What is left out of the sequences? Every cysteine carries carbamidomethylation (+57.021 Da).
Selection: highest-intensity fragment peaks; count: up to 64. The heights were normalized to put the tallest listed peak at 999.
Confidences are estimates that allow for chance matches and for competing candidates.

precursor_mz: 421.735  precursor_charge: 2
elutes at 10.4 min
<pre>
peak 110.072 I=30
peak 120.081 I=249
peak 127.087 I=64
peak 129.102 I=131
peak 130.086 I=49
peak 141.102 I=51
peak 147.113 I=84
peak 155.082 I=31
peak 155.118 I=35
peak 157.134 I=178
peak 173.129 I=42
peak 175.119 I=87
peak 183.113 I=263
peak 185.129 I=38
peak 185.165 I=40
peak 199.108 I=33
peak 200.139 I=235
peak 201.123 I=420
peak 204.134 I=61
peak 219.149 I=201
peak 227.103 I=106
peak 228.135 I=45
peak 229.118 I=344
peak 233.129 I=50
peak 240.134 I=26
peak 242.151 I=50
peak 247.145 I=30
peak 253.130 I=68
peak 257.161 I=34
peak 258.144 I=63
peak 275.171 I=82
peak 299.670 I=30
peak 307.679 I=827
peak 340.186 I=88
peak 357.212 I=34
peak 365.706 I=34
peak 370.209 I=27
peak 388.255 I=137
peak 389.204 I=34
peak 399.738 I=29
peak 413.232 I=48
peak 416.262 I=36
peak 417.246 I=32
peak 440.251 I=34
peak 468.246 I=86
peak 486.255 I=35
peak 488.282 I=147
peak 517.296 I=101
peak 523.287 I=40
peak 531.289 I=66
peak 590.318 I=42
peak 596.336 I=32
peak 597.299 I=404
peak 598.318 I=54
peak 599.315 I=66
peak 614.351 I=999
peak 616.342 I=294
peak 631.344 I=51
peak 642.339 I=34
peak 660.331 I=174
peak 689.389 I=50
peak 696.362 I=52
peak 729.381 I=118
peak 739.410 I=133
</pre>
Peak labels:
147.113	y1 +K
275.171	y2 +Q
388.255	y3 +L
517.296	y4 +E
614.351	y5 +P
307.679	y5++
729.381	y6 +D
229.118	b2 +LD
696.362	b6
129.102	y1-H2O
130.086	y1-NH3
257.161	y2-H2O
258.144	y2-NH3
596.336	y5-H2O
201.123	a2
199.108	internal PE-CO
227.103	internal PE
242.151	internal LQ
340.186	internal PEL
468.246	internal PELQ
Call: LDPELQK, 0.45; or IDPEIQK, 0.45
Neutral mass: 841.455 Da

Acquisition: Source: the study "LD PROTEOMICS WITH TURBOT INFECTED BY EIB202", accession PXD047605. Taxon: Scophthalmus maximus. The sample: material: liver lipid droplets; time: 48 hours post-injection; treatment: PBS injection (control). Protein cleavage by trypsin. The instrument was Q Exactive HF, and the fragmentation method was HCD.